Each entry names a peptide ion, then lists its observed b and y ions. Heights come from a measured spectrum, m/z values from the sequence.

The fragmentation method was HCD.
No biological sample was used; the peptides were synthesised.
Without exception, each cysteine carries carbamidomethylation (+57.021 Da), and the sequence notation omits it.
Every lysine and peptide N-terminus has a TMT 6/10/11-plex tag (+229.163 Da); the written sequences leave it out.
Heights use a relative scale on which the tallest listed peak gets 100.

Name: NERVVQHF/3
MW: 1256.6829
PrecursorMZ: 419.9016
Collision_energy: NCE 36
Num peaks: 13
166.086 33 y1
303.145 22 y2
315.182 54 b3²⁺
344.213 10 b1
364.716 24 b4²⁺
414.250 43 b5²⁺
473.256 16 b2
478.280 100 b6²⁺
546.809 8 b7²⁺
629.357 5 b3
728.425 4 b4
827.494 23 b5
955.552 18 b6

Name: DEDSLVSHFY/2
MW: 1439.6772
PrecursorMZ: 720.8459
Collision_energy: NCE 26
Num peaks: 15
182.081 2 y1
329.150 10 y2
466.208 19 y3
553.241 19 y4
556.775 89 b8²⁺
589.267 13 b3
630.309 100 b9²⁺
652.309 5 y5
676.299 5 b4
789.383 24 b5
852.425 7 y7
888.451 54 b6
967.452 3 y8
975.483 74 b7
1112.542 11 b8

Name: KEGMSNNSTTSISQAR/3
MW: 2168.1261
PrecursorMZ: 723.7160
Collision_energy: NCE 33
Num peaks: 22
175.119 50 y1
358.739 43 b2²⁺
374.215 14 y3
387.250 7 b3²⁺
452.770 43 b4²⁺
461.247 21 y4
496.286 29 b5²⁺
553.307 57 b6²⁺
574.331 14 y5
610.329 100 b7²⁺
653.845 71 b8²⁺
661.363 50 y6
704.369 43 b9²⁺
754.893 43 b10²⁺
762.410 57 y7
798.409 36 b11²⁺
854.951 21 b12²⁺
863.458 71 y8
950.490 36 y9
998.015 21 b15²⁺
1064.533 14 y10
1265.608 14 y12

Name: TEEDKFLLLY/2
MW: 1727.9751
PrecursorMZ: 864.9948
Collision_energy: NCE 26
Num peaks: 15
295.165 1 y2
331.218 1 b1
460.260 2 b2
531.298 2 b5²⁺
589.303 2 b3
604.832 8 b6²⁺
661.374 32 b7²⁺
704.330 12 b4
717.916 78 b8²⁺
774.458 100 b9²⁺
1025.660 9 y6
1140.687 1 y7
1269.729 1 y8
1321.740 2 b7
1398.772 1 y9

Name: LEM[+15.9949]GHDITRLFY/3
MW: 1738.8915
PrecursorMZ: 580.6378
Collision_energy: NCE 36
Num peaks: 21
182.081 9 y1
329.150 5 y2
343.254 10 b1
407.210 7 b5²⁺
442.234 3 y3
464.723 20 b6²⁺
472.297 30 b2
521.265 4 b7²⁺
532.780 12 y8²⁺
561.291 2 y9²⁺
571.789 2 b8²⁺
598.335 6 y4
619.332 11 b3
649.840 4 b9²⁺
676.354 23 b4
699.382 34 y5
706.382 2 b10²⁺
812.466 58 y6
927.493 100 y7
1064.552 5 y8
1121.574 5 y9

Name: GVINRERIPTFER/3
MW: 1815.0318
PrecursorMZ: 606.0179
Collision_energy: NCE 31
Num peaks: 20
175.119 100 y1
226.119 2 y3²⁺
304.162 2 y2
385.248 9 b5²⁺
386.260 5 b2
449.769 9 b6²⁺
459.761 11 y7²⁺
499.344 5 b3
524.283 6 y8²⁺
527.820 16 b7²⁺
602.333 12 y9²⁺
613.387 7 b4
649.330 16 y5
715.897 3 y11²⁺
756.946 3 b11²⁺
762.414 11 y6
769.488 3 b5
821.467 71 b12²⁺
898.531 4 b6
918.516 3 y7

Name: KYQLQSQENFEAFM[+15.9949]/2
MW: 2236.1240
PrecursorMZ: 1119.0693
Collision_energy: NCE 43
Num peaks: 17
166.053 100 y1
313.122 49 y2
384.159 3 y3
587.428 76 b1
667.895 35 b7²⁺
732.417 32 b8²⁺
750.491 29 b2
789.438 24 b9²⁺
862.972 3 b10²⁺
878.550 55 b3
927.494 1 b11²⁺
991.634 23 b4
1119.693 22 b5
1206.725 6 b6
1334.783 4 b7
1463.826 2 b8
1577.869 2 b9

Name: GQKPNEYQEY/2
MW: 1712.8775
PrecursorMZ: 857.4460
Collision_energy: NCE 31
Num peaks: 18
182.081 4 y1
287.192 4 b1
311.124 1 y2
415.250 6 b2
439.182 2 y3
492.306 9 b5²⁺
556.827 50 b6²⁺
638.359 47 b7²⁺
702.388 88 b8²⁺
766.909 100 b9²⁺
772.508 22 b3
942.384 8 y7
983.604 5 b5
1112.646 13 b6
1275.710 10 b7
1299.642 5 y8
1403.768 3 b8
1427.700 1 y9

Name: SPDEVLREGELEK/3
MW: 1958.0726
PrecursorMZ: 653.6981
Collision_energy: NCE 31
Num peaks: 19
317.202 33 b1
376.276 21 y1
505.318 15 y2
513.793 18 b7²⁺
529.282 47 b3
545.309 3 y7²⁺
578.314 11 b8²⁺
618.402 22 y3
651.385 51 y9²⁺
658.325 27 b4
671.346 36 b10²⁺
715.906 100 y10²⁺
747.445 3 y4
757.393 24 b5
792.409 21 b12²⁺
804.466 16 y5
821.946 98 y12²⁺
870.477 5 b6
933.509 13 y6

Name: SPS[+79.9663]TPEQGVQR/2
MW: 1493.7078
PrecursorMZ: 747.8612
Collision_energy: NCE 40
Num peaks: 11
175.119 46 y1
303.178 7 y2
317.202 100 b1
402.246 3 y3
407.214 3 y7²⁺
459.267 10 y4
587.326 26 y5
716.369 2 y6
813.421 23 y7
908.396 1 b6
914.469 8 y8

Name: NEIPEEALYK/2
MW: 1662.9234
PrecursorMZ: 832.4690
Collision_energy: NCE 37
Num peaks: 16
344.213 21 b1
376.276 23 y1
473.256 100 b2
539.339 22 y2
586.340 37 b3
652.423 9 y3
683.393 1 b4
723.460 9 y4
812.435 3 b5
852.503 5 y5
941.478 5 b6
981.545 2 y6
1012.515 5 b7
1078.598 25 y7
1125.599 3 b8
1191.682 2 y8

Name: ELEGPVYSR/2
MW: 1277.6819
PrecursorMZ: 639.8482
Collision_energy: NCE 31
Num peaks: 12
175.119 44 y1
359.213 56 b1
472.297 22 b2
601.339 89 b3
621.336 11 y5
658.361 44 b4
678.357 100 y6
807.400 22 y7
854.482 78 b6
920.484 44 y8
1017.545 22 b7
1104.578 22 b8

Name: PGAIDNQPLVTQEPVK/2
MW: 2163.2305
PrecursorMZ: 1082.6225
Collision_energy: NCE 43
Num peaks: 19
327.223 1 b1
376.276 93 y1
384.244 51 b2
455.282 100 b3
475.344 11 y2
568.366 35 b4
572.397 98 y3
683.393 76 b5
684.408 13 y10²⁺
701.440 11 y4
797.435 38 b6
829.498 5 y5
925.494 40 b7
930.546 7 y6
1022.547 6 b8
1029.614 2 y7
1135.631 7 b9
1234.699 3 b10
1239.751 3 y9